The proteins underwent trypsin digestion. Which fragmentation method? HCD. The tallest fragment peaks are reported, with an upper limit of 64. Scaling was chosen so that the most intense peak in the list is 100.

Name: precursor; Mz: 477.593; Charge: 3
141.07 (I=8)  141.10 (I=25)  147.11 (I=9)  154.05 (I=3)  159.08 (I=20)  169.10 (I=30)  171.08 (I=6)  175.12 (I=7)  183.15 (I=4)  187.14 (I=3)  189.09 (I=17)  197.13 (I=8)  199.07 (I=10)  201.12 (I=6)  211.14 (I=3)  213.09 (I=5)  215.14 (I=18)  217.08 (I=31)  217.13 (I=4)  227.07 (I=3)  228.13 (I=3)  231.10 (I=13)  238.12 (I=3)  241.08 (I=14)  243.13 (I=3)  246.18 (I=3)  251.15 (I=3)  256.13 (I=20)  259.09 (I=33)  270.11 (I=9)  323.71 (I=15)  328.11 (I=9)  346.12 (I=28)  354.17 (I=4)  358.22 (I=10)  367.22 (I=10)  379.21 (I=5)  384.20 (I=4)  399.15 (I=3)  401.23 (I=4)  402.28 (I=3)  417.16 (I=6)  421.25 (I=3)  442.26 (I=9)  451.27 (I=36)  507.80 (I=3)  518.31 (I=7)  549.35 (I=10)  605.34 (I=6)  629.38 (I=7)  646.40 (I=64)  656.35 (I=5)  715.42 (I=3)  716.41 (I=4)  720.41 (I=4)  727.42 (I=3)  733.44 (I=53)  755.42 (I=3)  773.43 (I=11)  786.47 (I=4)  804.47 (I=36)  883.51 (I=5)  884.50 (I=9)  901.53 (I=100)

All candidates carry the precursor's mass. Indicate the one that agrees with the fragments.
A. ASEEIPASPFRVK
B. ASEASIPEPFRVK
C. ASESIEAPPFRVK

Selected: A, ASEEIPASPFRVK. b and y ions with a match: 14 for A, 7 for B and 7 for C.

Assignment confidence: 0.99
Peak labels: y1 at 147.11; y2 at 246.18; y3 at 402.28; y4 at 549.35; y5 at 646.40; y5^2+ at 323.71; y6 at 733.44; y6^2+ at 367.22; y7 at 804.47; y8 at 901.53; y8^2+ at 451.27; y9^2+ at 507.80; b2 at 159.08; b4 at 417.16; y5-NH3 at 629.38; y6-H2O at 715.42; y6-NH3 at 716.41; y6-H2O^2+ at 358.22; y7-H2O at 786.47; y8-H2O at 883.51; y8-NH3 at 884.50; y8-H2O^2+ at 442.26; b2-H2O at 141.07; b3-H2O at 270.11; b4-H2O at 399.15; internal PA-CO at 141.10; internal PA at 169.10; internal IP-CO at 183.15; internal SE-CO at 189.09; internal SE-H2O at 199.07; internal IP at 211.14; internal EI-CO at 215.14; internal SE at 217.08; internal EE-CO at 231.10; internal PAS-H2O at 238.12; internal EE-H2O at 241.08; internal EI at 243.13; internal PAS at 256.13; internal EE at 259.09; internal SEE-H2O at 328.11; internal SEE at 346.12; internal PFR at 401.23; internal PASPFR at 656.35